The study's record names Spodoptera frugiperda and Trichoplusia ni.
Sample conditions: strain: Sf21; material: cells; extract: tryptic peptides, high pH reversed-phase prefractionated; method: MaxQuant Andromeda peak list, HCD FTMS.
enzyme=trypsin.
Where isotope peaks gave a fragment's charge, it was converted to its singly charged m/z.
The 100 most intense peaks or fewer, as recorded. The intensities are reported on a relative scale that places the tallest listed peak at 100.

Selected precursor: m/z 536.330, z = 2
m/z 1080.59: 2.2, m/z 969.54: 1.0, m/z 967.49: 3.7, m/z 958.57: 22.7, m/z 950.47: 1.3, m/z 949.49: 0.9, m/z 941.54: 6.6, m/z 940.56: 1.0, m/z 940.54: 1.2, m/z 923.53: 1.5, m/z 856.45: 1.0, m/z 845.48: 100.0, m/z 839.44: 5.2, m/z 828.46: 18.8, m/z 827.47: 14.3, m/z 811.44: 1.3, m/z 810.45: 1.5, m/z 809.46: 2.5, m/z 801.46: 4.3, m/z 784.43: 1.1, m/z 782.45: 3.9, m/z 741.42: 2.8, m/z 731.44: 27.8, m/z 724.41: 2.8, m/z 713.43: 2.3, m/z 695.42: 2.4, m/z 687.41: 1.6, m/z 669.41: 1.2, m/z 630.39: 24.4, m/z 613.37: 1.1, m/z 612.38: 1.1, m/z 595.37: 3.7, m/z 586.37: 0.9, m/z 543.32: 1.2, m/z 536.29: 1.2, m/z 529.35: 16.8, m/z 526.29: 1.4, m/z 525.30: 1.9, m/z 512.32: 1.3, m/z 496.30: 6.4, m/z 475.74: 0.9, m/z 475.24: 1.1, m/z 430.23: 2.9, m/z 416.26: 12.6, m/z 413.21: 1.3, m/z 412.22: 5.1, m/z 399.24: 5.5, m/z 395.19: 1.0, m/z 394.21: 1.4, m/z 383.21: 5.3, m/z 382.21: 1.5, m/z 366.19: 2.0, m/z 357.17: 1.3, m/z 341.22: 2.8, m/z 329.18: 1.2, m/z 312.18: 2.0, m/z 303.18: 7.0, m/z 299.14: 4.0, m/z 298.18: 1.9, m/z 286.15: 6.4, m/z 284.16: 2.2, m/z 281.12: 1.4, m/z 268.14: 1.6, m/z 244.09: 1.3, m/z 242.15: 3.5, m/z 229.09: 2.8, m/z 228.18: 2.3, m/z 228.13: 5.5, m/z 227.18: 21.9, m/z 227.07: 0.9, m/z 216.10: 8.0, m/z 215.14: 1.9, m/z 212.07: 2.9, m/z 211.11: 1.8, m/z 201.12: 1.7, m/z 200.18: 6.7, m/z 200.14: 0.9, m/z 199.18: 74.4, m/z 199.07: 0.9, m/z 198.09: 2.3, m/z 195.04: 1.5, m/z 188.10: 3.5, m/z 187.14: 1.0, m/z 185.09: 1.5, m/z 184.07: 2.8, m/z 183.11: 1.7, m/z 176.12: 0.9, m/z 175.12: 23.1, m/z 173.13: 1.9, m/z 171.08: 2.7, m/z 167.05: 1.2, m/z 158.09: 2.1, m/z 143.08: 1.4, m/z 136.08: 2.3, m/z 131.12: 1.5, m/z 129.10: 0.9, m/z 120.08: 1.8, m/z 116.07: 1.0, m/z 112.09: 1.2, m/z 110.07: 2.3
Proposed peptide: ILNTTLLQR 0.99
Molecular formula: C47H86N14O14 | Share of listed intensity explained: 78% | Measured neutral mass: 1070.645 Da
Fragment ions: 112.09 [imm(R-NH3)], 158.09 [y1-NH3+], 175.12 [y1+], 176.12 [y1+ iso1], 187.14 [internal-TL-CO], 188.10 [internal-NT-CO], 198.09 [internal-NT-H2O], 199.18 [a2+], 200.14 [internal-LN-CO], 200.18 [a2+ iso1], 215.14 [internal-TL], 216.10 [internal-NT], 227.18 [b2+], 228.13 [internal-LN], 228.18 [b2+ iso1], 242.15 [internal-LQ], 286.15 [y2-NH3+], 303.18 [y2+], 329.18 [internal-LNT], 341.22 [b3+], 399.24 [y3-NH3+], 416.26 [y3+], 430.23 [internal-LNTT], 512.32 [y4-NH3+], 525.30 [b5-H2O+], 526.29 [b5-NH3+], 529.35 [y4+], 543.32 [b5+], 612.38 [y5-H2O+], 613.37 [y5-NH3+], 630.39 [y5+], 713.43 [y6-H2O+], 731.44 [y6+], 827.47 [y7-H2O+], 828.46 [y7-NH3+], 845.48 [y7+], 940.56 [y8-H2O+], 941.54 [y8-NH3+], 958.57 [y8+]